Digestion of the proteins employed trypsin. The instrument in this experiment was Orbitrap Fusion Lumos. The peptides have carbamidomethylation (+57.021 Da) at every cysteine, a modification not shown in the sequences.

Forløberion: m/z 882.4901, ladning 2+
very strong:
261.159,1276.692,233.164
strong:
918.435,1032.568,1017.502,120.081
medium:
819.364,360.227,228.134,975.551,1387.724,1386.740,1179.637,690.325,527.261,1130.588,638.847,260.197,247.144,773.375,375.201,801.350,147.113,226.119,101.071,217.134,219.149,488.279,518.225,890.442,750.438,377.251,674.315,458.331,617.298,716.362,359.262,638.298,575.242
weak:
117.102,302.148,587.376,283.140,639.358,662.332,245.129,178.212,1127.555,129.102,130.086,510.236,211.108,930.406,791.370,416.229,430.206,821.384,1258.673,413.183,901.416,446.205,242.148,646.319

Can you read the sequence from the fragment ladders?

The 2+ precursor at m/z 882.4901 corresponds to a neutral mass of 1762.966 Da.

Series: y; read from: C-terminus; start: water plus a proton (19.018):
y1 147.113: +128.095 = K
y2 260.197: +113.084 = L/I
y3 359.262: +99.065 = V
y4 458.331: +99.069 = V
y5 587.376: +129.045 = E
y6 750.438: +163.062 = Y
y8 975.551: +225.113 = a gap consistent with P + Q
y9 1032.568: +57.017 = G
y10 1179.637: +147.069 = F
y11 1276.692: +97.055 = P
From the last y ion to the intact peptide (MH+): 487.28 = unidentified residues

Reading the b ions from the N-terminus, with a proton (1.007) as the start:
b2 261.159: +260.152 = a gap consistent with F + L/I
b3 360.227: +99.068 = V
b4 488.279: +128.052 = Q

Sequence with mass gaps: [gap 260.152]VQPFG[gap 225.113]YEVVLK. L stands for leucine or isoleucine, which have the same mass.

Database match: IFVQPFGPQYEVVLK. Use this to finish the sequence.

IF weighs 260.152, for the gap of 260.152.
PQ weighs 225.111, for the gap of 225.113.
The peptide's calculated mass is 1762.966 Da.

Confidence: 0.99
Peak assignments:
imm(Q)	101.071
imm(F)	120.081
y1-H2O	129.102
y1-NH3	130.086
y1	147.113
int(PF-CO)	217.134
int(FV-CO)	219.149
int(QP)	226.119
int(VQ)	228.134
a2	233.164
int(PF)	245.129
int(FV)	247.144
y2	260.197
b2	261.159
int(GPQ)	283.140
int(PFG)	302.148
y3	359.262
b3	360.227
int(FVQ)	375.201
int(QPFG)	430.206
int(GPQY)	446.205
y4	458.331
b4	488.279
int(PQYE)	518.225
int(PFGPQ)	527.261
y5	587.376
y11++	638.847
int(PFGPQY)	690.325
int(PQYEVV)	716.362
y6	750.438
y8	975.551
y9	1032.568
y10	1179.637
y11-H2O	1258.673
y11	1276.692
y12-H2O	1386.740